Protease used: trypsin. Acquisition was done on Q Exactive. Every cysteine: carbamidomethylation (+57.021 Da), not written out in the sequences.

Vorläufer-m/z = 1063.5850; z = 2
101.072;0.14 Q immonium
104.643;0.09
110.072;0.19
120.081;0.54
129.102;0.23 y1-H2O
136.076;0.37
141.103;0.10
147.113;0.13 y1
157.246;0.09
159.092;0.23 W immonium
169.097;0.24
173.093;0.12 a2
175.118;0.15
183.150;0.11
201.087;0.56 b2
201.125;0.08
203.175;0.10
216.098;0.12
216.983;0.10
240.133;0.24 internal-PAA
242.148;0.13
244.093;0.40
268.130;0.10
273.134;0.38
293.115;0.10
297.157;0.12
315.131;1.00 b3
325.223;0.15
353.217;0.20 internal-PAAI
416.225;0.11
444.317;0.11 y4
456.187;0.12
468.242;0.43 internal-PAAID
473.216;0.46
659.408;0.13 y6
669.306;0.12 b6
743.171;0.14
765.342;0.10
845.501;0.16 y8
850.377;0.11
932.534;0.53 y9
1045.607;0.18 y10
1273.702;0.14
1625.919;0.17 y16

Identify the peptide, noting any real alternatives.
AENWPAAIDILSSVSQALLK
Assignment confidence: 90%

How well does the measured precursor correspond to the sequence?
Taking 1063.5782 as the calculated m/z, the error equals +6.4 ppm.

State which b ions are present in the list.
b2, b3 and b6.